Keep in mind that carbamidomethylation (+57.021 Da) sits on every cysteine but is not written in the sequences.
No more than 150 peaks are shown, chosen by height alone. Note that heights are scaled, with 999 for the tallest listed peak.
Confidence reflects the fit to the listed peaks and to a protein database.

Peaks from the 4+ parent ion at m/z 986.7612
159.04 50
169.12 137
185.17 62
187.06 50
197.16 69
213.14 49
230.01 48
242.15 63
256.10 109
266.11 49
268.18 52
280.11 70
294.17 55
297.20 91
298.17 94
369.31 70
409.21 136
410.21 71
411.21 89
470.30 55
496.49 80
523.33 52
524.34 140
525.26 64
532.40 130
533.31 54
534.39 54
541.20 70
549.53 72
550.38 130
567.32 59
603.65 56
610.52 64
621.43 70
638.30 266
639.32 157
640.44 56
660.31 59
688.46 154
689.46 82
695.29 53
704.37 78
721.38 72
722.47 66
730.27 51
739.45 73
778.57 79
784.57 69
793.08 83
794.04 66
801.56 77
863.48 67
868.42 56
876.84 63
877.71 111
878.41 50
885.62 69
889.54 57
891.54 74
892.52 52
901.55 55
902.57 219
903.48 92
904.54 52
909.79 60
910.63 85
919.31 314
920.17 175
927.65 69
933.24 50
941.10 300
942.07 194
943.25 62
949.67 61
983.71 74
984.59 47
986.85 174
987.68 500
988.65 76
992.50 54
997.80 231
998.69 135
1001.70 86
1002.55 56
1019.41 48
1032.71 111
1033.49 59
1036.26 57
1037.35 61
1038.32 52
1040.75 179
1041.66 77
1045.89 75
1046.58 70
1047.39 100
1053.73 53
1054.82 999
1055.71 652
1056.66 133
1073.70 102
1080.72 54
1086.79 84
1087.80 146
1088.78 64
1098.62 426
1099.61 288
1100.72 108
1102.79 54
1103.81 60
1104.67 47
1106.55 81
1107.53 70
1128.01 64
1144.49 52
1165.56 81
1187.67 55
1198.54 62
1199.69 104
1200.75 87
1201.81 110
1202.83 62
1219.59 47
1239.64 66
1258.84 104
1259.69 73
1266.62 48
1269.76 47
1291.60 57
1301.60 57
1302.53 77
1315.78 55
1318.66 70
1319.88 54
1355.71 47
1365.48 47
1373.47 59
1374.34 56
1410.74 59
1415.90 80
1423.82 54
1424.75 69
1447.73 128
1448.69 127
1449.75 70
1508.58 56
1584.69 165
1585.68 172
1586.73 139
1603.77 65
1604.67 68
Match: R[Label:13C(6)15N(4)]EDYFGITNLVEHPAQLNPPVDNDTPVTLGVYLTK[Label:13C(6)15N(2)]
How sure: high
Also possible: none
Mods: a heavy SILAC label on R1 and a heavy SILAC label on K35
Formula: C165[13C]12H273N39[15N]6O56
Error: +0.9 ppm
Matched intensity: 37%
Cleavages seen: 22 of 34
Protein match: U4/U6 small nuclear ribonucleoprotein Prp3 (PRPF3, O43395)
Taxon: Homo sapiens
Neutral mass: 3943.016 Da
Residues the ladder does not order: R1-D3, Y4-F5, G6-I7, P14-Q16, P19-D22, N23-D24, G30-V31, T34-K35
Peak annotations:
y2 256.10
a2 268.18
y3 369.31
b3 411.21
y4 532.40
y4+i 533.31
y6 688.46
y6+i 689.46
b5 721.38
b13^2 793.08
y7 801.56
b7 891.54
b7+i 892.52
y8 902.57
y8+i 903.48
y17^2 919.31
b16^2 941.10
b8 992.50
b17^2 997.80
y9 1001.70
y9+i 1002.55
y19^2 1032.71
b18^2 1054.82
y20-H2O^2 1087.80
y10 1098.62
y10+i 1099.61
b9 1106.55
b9+i 1107.53
y11 1199.69
y11+i 1200.75
b10 1219.59
b22^2 1258.84
b11 1318.66
b12 1447.73
b12+i 1448.69
b13 1584.69
b13+i 1585.68

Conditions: This sample is of Homo sapiens origin. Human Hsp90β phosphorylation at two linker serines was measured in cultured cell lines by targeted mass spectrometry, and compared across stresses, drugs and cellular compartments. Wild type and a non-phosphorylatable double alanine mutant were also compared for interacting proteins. The measurements were made on Orbitrap Fusion. MS2 resolution: low (0.5 m/z tolerance).